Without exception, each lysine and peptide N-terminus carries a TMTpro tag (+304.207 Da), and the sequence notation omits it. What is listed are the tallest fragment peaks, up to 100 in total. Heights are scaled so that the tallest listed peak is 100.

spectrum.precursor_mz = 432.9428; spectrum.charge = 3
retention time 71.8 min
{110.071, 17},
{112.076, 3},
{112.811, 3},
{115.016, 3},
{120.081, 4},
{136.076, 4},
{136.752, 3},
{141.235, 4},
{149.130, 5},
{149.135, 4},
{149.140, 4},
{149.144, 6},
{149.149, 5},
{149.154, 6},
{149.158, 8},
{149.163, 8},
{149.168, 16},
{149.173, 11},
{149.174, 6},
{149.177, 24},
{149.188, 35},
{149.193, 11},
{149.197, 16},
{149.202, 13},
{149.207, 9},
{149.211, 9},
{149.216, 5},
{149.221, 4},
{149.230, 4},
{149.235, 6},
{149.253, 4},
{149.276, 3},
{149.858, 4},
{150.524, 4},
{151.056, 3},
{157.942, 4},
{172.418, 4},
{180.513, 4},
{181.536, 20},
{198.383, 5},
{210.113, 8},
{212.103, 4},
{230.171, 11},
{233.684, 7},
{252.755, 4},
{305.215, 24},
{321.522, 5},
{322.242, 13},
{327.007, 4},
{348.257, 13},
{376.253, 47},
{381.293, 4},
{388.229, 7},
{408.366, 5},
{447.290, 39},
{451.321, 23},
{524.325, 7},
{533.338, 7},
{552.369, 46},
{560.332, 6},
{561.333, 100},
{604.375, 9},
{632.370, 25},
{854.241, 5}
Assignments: 451.32 (y1), 552.37 (y2), 376.25 (b1), 447.29 (b2), 561.33 (b3), 632.37 (b4), 348.26 (a1), 533.34 (a3), 604.38 (a4), 305.22 (tag ion)
Matches:
1) AANAITK | 98%
Calculated mass: 1295.8058 Da; Precursor mass error: +0.6 ppm; Bonds covered: 6 of 6; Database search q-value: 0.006; Protein: Tropomodulin-3 (Tmod3, Q9JHJ0); Neutral mass: 1295.807 Da; Order not shown by the fragments: none

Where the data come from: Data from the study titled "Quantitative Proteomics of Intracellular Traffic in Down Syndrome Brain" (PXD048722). Sample source (organism): Mus musculus. The sample: strain: Ts65Dn x B6C3F1 offspring; material: cerebral cortex synaptic fraction; extract: Triton-insoluble synaptic fraction. Proteins were digested with trypsin. Spectra from Orbitrap Fusion.